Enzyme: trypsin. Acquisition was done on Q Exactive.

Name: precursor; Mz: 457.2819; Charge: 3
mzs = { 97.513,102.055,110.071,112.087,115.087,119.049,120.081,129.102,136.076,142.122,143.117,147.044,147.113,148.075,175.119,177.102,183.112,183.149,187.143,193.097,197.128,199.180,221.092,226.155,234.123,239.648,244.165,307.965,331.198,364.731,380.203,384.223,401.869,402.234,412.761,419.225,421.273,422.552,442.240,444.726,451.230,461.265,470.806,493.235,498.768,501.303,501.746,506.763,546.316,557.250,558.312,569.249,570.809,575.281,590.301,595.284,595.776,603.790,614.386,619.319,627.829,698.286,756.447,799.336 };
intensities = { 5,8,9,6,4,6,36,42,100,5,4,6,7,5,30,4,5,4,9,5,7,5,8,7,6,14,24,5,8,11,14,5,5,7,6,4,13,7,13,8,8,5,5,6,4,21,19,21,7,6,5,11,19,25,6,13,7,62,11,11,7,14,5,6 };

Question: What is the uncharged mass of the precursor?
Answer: Using (m/z − 1.00728) × 3, the mass is 1368.824 Da.

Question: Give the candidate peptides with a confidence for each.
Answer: NFRKPLIVASPK (confidence 0.99)

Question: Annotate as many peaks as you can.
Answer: {"R-NH3 immonium": 112.087, "F immonium": 120.081, "y1-H2O": 129.102, "y1": 147.113, "y2-H2O": 226.155, "a2": 234.123, "y2": 244.165, "y3": 331.198, "y4-H2O": 384.223, "y4": 402.234, "y8²⁺": 412.761, "y5": 501.303, "b4": 546.316, "y6": 614.386, "b6": 756.447}

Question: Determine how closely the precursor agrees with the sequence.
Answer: The calculated m/z is 457.2820, so the error is -0.2 ppm.